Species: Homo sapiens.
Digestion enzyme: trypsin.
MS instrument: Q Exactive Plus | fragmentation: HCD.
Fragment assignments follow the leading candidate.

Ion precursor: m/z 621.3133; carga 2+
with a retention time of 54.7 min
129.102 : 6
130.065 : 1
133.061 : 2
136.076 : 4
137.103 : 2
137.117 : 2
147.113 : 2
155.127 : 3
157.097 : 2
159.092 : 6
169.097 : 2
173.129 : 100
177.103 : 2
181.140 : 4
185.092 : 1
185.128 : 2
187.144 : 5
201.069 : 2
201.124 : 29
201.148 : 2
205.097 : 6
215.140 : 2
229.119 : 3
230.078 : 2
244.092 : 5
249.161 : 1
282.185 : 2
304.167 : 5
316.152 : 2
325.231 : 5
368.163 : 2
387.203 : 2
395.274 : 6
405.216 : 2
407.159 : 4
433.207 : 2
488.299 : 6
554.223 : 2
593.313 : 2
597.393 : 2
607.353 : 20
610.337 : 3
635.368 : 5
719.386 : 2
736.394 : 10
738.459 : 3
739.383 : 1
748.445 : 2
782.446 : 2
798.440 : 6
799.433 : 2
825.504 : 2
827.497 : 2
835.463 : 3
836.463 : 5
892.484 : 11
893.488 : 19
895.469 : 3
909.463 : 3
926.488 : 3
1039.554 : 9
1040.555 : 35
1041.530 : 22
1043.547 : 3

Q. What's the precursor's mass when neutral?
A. 1240.612 Da, calculated as (m/z − 1.00728) × 2.

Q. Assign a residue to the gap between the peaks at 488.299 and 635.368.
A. The interval measures 147.069 and matches phenylalanine (F), residue mass 147.068.

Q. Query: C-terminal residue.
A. K, that is, lysine.

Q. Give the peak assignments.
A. 136.076 [imm(Y)], 137.117 [y1-H2O+], 155.127 [y1+], 173.129 [a2+], 201.124 [b2+], 244.092 [DQ internal], 316.152 [b3+], 325.231 [y3+], 368.163 [FYG internal], 407.159 [DQY internal], 488.299 [y4+], 554.223 [DQYF internal], 635.368 [y5+], 798.440 [y6+], 909.463 [y7-NH3+], 926.488 [y7+], 1041.530 [y8+]

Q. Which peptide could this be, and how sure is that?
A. TVDQYFYGIK(+8.01)
Est. probability: 0.90

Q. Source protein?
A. Lysosomal alpha-mannosidase (MAN2B1, O00754), residues 80 to 89.

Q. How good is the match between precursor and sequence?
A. Against the calculated m/z of 621.3182, the error is -8.0 ppm.

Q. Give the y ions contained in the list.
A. y1, y3, y4, y5, y6, y7 and y8.

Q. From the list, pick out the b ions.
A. b2 and b3.